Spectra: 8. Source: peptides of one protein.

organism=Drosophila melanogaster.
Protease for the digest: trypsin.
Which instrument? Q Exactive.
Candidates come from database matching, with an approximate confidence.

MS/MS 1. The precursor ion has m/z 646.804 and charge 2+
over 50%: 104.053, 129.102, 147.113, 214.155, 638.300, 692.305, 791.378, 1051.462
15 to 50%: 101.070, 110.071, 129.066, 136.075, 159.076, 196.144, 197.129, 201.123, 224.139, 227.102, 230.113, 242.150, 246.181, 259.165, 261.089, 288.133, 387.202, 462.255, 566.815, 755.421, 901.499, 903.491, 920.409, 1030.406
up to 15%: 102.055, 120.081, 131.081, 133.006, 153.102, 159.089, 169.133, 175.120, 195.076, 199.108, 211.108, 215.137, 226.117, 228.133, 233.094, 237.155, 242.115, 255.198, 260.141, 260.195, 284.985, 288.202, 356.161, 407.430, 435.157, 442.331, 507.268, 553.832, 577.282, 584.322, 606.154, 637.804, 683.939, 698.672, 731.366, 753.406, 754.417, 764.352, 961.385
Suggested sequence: QIMEVDDSEVK (secure)
Ions assigned: a1+ 101.070; imm E 102.055; imm M 104.053; y1-H2O+ 129.102; y1+ 147.113; a2+ 214.155; b2-H2O+ 224.139; ME-CO internal 233.094; b2+ 242.150; y2+ 246.181; ME internal 261.089; b3-NH3+ 356.161; y4+ 462.255; y5+ 577.282; precursor-H2O++ 637.804; y6+ 692.305; y7+ 791.378; b9-NH3+ 1030.406; y9+ 1051.462

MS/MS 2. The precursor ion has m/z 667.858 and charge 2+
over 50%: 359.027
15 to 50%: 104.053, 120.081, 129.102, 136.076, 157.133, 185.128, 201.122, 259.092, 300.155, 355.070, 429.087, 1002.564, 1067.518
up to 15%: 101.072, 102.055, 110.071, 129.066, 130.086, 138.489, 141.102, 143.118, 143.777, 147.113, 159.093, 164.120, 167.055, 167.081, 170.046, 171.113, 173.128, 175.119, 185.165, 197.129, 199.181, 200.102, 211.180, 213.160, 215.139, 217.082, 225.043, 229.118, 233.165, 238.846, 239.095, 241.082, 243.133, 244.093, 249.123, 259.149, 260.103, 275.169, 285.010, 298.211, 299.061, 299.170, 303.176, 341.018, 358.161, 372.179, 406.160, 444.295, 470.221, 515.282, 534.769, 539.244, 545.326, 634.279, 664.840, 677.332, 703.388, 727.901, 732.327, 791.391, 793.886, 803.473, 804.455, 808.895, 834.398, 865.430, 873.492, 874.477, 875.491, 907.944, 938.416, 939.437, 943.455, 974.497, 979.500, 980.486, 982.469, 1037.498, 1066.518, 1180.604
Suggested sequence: ALIVM[+15.9949]MDGVLEK (secure)
Ions assigned: imm E 102.055; imm M 104.053; y1-H2O+ 129.102; y1-NH3+ 130.086; y1+ 147.113; a2+ 157.133; b2+ 185.128; b3+ 298.211; y5+ 545.326; y7+ 791.391; y8+ 938.416; y9+ 1037.498

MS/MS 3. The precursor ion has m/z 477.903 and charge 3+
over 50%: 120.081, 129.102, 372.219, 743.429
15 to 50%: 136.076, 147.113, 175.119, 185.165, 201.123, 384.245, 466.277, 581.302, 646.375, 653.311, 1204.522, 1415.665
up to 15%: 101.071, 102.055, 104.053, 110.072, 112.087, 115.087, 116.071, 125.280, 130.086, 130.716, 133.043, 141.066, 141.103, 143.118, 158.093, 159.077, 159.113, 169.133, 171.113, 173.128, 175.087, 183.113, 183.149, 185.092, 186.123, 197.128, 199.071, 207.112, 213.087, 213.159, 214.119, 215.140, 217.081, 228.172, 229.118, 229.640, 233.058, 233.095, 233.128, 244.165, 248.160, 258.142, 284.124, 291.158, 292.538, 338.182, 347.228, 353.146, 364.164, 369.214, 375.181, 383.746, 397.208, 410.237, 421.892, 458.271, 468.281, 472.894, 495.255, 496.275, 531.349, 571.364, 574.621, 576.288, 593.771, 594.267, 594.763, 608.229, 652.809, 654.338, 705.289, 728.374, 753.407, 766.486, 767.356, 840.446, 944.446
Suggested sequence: KVEMSEFDKYR (secure)
Ions assigned: imm E 102.055; imm M 104.053; imm R-NH3 112.087; imm F 120.081; imm Y 136.076; y1-NH3+ 158.093; y1+ 175.119; b2+ 228.172; y4++ 291.158; y2+ 338.182; y3+ 466.277; y4+ 581.302; y9-H2O++ 593.771; y5+ 728.374; y7+ 944.446; y9+ 1204.522
Probable second peptide in the scan: LVPDAIVTK, 2+, precursor 478.29. Ions: y1+ 147.113; b2+ 213.159; y2+ 248.160; y3+ 347.228; b5+ 496.275; y5+ 531.349; y6+ 646.375; y7+ 743.429

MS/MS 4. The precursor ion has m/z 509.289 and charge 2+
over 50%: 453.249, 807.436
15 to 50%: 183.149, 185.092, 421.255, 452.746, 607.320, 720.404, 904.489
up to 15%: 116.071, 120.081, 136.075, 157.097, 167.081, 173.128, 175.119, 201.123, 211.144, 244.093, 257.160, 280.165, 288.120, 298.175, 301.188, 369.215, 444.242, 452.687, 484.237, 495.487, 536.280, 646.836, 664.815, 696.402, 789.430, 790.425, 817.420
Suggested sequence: LPSLADFVR (secure)
Ions assigned: imm F 120.081; PS-CO internal 157.097; PS-H2O internal 167.081; SL-CO internal 173.128; y1+ 175.119; a2+ 183.149; PS internal 185.092; SL internal 201.123; b2+ 211.144; y2-NH3+ 257.160; b3-H2O+ 280.165; b3+ 298.175; PSLA internal 369.215; y3+ 421.255; y8++ 452.746; PSLAD internal 484.237; y4+ 536.280; y5+ 607.320; y6+ 720.404; y7-H2O+ 789.430; y7+ 807.436; y8+ 904.489

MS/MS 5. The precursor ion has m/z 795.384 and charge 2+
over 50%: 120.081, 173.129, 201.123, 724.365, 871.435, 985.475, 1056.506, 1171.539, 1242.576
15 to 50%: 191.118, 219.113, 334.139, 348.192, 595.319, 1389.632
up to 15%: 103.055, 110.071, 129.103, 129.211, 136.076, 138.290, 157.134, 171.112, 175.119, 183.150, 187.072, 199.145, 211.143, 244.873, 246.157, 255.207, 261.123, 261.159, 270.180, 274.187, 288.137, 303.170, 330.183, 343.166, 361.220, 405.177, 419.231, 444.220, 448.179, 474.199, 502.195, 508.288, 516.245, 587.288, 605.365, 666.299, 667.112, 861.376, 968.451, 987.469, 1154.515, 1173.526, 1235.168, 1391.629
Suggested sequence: SIFADANFESFSVR (secure)
Ions assigned: imm F 120.081; a2+ 173.129; y1+ 175.119; AD internal 187.072; FA-CO internal 191.118; b2+ 201.123; FA internal 219.113; IF internal 261.159; y2+ 274.187; b3-H2O+ 330.183; FAD internal 334.139; b3+ 348.192; y3+ 361.220; FADA internal 405.177; b4+ 419.231; y4+ 508.288; b5-H2O+ 516.245; b6-H2O+ 587.288; y5+ 595.319; y6+ 724.365; y7+ 871.435; y8-NH3+ 968.451; y8+ 985.475; y9+ 1056.506; y10-NH3+ 1154.515; y10+ 1171.539; y11+ 1242.576; y12+ 1389.632

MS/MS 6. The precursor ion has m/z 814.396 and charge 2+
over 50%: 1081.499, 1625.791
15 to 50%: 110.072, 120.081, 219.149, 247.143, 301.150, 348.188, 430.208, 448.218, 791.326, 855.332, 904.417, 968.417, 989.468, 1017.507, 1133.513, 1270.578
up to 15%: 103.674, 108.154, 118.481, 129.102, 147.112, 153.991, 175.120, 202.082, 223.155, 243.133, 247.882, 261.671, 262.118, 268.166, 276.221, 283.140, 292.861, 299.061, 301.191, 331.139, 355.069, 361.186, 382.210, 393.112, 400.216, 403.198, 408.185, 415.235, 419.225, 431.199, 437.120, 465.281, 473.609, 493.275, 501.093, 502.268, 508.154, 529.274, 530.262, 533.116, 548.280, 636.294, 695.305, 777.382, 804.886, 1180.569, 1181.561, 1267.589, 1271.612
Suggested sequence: VFNSVLIC[+57.0215]M[+15.9949]EASNK (secure)
Ions assigned: imm F 120.081; y1-H2O+ 129.102; y1+ 147.112; NS internal 202.082; a2+ 219.149; b2+ 247.143; FN internal 262.118; NSV-H2O internal 283.140; NSV internal 301.150; y3+ 348.188; b3+ 361.186; y4+ 419.225; b4-H2O+ 430.208; b4+ 448.218; C[+57.0215]M[+15.9949]EA internal 508.154; b5-H2O+ 529.274; b5-NH3+ 530.262; y6+ 695.305; y7+ 855.332; y8-CH4SO+ 904.417; y8+ 968.417; y9-CH4SO+ 1017.507; y9+ 1081.499; y10+ 1180.569; y11+ 1267.589
Probable second peptide in the scan: LELHGSPDVESWTR, 2+, precursor 813.40. Ions: y1+ 175.120; b2+ 243.133; b4+ 493.275; y8+ 989.468; y10+ 1133.513; y11+ 1270.578

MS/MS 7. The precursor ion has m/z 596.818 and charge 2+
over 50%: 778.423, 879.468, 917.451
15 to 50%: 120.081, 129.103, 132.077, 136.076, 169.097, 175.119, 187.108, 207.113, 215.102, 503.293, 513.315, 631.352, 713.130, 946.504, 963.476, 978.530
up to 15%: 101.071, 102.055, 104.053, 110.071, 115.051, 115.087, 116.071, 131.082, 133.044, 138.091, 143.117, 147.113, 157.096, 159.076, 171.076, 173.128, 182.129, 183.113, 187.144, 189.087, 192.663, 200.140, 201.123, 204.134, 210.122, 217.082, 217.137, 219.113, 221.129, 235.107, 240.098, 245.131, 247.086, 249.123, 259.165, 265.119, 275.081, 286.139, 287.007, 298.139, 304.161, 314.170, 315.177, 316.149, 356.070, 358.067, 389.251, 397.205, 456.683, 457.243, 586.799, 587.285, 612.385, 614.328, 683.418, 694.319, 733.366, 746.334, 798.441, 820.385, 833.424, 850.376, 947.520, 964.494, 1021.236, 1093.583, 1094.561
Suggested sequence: VDVTFQNTLR (secure)
Ions assigned: imm Q 101.071; imm F 120.081; y1+ 175.119; a2+ 187.108; b2+ 215.102; DVT-H2O internal 298.139; b3+ 314.170; DVT internal 316.149; y3+ 389.251; b4-H2O+ 397.205; QNTL internal 457.243; y4+ 503.293; y5-NH3+ 614.328; y5+ 631.352; y6+ 778.423; y7+ 879.468; y8+ 978.530

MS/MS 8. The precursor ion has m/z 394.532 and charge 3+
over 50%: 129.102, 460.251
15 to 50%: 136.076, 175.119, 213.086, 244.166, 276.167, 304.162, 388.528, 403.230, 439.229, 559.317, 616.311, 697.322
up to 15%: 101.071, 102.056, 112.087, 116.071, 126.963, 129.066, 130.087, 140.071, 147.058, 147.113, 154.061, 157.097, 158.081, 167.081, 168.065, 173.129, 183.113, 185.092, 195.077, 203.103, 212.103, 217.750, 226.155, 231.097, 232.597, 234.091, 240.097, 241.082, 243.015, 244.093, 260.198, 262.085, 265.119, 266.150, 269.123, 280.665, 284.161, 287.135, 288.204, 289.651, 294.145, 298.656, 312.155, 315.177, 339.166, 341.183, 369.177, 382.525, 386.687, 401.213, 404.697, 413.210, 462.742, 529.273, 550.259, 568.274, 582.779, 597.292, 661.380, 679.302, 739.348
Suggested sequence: QEVKEEYTR (secure)
Ions assigned: a1+ 101.071; imm E 102.056; imm R-NH3 112.087; imm Y 136.076; y1+ 175.119; b2-H2O+ 240.097; b2-NH3+ 241.082; y2+ 276.167; b5-H2O++ 298.656; b3-H2O+ 339.166; precursor-H2O+++ 388.528; y6-NH3++ 404.697; y6++ 413.210; y3+ 439.229; y7++ 462.742; y4-H2O+ 550.259; y4+ 568.274; b5-NH3+ 597.292; y5-H2O+ 679.302; y5+ 697.322

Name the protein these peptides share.
Cilia- and flagella-associated protein 43 (Dmel\CG17687, Q9VU57).